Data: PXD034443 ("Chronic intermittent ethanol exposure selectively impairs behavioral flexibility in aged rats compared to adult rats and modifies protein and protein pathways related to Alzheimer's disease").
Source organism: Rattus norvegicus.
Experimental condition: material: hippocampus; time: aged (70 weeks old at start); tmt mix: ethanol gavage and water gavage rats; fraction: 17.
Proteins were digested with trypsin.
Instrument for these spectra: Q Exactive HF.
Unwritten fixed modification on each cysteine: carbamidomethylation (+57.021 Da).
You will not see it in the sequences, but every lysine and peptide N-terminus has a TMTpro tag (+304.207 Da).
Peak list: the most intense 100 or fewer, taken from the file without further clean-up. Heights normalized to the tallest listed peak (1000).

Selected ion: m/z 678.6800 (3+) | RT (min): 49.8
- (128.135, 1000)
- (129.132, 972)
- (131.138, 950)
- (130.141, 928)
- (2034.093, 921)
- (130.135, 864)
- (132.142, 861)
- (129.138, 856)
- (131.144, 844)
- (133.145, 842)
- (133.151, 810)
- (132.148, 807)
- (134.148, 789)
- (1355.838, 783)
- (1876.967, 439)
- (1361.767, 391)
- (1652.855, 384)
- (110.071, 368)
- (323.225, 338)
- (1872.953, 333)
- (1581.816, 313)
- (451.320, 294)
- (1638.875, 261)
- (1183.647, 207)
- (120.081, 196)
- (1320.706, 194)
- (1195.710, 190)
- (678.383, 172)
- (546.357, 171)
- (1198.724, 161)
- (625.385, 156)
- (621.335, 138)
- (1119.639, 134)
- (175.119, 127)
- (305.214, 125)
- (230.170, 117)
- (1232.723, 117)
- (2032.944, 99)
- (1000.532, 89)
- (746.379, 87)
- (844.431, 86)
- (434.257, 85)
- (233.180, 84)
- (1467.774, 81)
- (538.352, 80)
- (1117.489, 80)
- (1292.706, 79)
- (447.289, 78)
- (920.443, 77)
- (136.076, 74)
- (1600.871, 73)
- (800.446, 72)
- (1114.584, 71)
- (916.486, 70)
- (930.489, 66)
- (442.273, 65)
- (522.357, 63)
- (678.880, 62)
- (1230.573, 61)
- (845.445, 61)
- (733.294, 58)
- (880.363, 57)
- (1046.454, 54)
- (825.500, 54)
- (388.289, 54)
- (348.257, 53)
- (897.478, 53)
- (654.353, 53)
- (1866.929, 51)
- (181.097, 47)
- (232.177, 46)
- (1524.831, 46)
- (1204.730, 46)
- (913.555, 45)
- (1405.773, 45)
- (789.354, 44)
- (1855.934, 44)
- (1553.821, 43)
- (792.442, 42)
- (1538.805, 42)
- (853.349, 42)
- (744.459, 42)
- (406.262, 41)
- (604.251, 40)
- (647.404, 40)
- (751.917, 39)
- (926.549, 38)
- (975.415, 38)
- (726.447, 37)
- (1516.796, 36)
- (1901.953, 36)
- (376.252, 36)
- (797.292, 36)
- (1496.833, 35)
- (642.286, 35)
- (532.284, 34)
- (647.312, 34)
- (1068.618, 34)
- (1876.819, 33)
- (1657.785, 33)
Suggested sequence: MGQPSDPTAVVDQQTR
Match confidence: probable
Alternative assignments: none
Mods: only the fixed ones
Theoretical neutral mass: 2033.0172 Da
Mass error: +0.5 ppm
Backbone bonds with an ion: 8 of 15
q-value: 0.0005
Precursor neutral mass: 2033.018 Da
Ions assigned: 128.135 [reporter]; 129.132 [reporter]; 129.138 [reporter]; 130.135 [reporter]; 130.141 [reporter]; 131.138 [reporter]; 131.144 [reporter]; 132.142 [reporter]; 132.148 [reporter]; 133.145 [reporter]; 133.151 [reporter]; 134.148 [reporter]; 175.119 [y1]; 305.214 [whole tag]; 532.284 [y4]; 621.335 [b3]; 647.312 [y5]; 746.379 [y6]; 845.445 [y7]; 916.486 [y8]; 920.443 [b6]; 1114.584 [y10]